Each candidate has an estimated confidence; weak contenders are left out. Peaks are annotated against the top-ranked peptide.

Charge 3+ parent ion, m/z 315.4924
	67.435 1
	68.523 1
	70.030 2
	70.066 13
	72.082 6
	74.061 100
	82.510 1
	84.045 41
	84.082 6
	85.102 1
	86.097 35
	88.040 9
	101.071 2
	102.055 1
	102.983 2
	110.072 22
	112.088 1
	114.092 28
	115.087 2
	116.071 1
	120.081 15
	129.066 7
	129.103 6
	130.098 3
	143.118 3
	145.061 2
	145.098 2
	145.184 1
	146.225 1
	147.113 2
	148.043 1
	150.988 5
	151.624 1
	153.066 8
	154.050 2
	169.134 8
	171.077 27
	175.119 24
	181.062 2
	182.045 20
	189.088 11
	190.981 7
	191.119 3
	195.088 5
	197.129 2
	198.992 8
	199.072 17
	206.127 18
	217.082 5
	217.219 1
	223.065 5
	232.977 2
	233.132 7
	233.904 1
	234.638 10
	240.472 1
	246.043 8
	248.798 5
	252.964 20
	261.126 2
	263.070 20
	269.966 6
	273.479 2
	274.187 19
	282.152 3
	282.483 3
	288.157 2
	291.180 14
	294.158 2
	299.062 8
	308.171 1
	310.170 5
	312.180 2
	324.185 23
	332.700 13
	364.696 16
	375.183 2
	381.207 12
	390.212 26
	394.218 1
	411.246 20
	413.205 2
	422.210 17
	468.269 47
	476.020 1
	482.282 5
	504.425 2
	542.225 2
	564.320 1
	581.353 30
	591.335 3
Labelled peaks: imm(V) 72.082, a1 74.061, imm(L/I) 86.097, imm(D) 88.040, imm(H) 110.072, imm(R-NH3) 112.088, y1 175.119, a2 189.088, GH internal 195.088, b2-H2O 199.072, y3²⁺ 206.127, b2 217.082, M(+15.99)L-CO internal 233.132, y4²⁺ 234.638, M(+15.99)L internal 261.126, DM(+15.99) internal 263.070, y2 274.187, y5²⁺ 291.180, precursor-CH4SO³⁺ 294.158, LGH internal 308.171, y6-CH4SO²⁺ 332.700, y6²⁺ 364.696, y7-CH4SO²⁺ 390.212, y3-NH3 394.218, y3 411.246, y7-H2O²⁺ 413.205, y7²⁺ 422.210, y4 468.269, y5-NH3 564.320, y5 581.353
Best match: TDM(+15.99)LGHVR
How sure: high, 99%
Formula: C38H65N13O13S
Monoisotopic mass: 943.4546 Da
Precursor error: +0.9 ppm
Share of listed intensity explained: 58%
Cleavages seen: 7 of 7
Protein: tRNA (guanine(27)-N(2))-dimethyltransferase (TRMT1L, Q7Z2T5)
Species: Homo sapiens
Stretches of unproven order: none

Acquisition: Organism: Homo sapiens. Protease for the digest: trypsin. Spectra were acquired by HCD fragmentation.